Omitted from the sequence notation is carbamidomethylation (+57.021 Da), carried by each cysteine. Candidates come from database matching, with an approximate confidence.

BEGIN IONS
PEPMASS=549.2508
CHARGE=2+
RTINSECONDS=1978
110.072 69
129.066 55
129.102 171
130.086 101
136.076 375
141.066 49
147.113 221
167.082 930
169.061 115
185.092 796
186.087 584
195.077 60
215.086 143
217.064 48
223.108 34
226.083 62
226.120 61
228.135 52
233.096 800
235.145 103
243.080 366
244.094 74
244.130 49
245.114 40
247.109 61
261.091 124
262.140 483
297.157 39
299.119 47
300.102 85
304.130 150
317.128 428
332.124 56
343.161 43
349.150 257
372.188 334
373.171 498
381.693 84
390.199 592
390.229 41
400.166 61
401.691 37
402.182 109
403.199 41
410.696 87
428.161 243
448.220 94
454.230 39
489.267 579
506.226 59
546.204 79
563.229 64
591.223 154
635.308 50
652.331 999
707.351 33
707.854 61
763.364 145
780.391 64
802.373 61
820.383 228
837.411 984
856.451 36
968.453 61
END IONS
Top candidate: EMGQYVQDK [near certain]
Theoretical neutral mass: 1096.4859 Da
Precursor mass error: +1.0 ppm
Matched intensity: 73%
Cleavages seen: 8 of 8
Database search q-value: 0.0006
Order not fixed by the main ion series: none
Peak annotations:
652.331  y5
837.411  y7
233.096  a2
390.199  y3
186.087  int. GQ
489.267  y4
373.171  y3-NH3
262.140  y2
317.128  int. MGQ
136.076  imm Y
243.080  b2-H2O
372.188  y3-H2O
349.150  int. GQY
428.161  b4-H2O
820.383  y7-NH3
147.113  y1
129.102  y1-H2O
591.223  b5-H2O
763.364  y6-NH3
261.091  b2
130.086  y1-NH3
448.220  int. GQYV
410.696  y7-NH3^2
300.102  b3-H2O
381.693  y6-H2O^2
244.094  int. QD
780.391  y6
968.453  y8
506.226  int. YVQD
228.135  int. VQ
635.308  y5-NH3
244.130  y2-H2O
343.161  int. VQD
245.114  y2-NH3

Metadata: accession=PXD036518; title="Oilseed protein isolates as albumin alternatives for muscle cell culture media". The sample: organism: Brassica napus; material: rapeseed protein isolate; extract: alkaline extraction, acid precipitation, soluble at pH 7.2, ultrafiltration 3 kDa. Proteins were proteolysed with trypsin. Mass spectrometer: Orbitrap Exploris 480. Fragmentation method: HCD.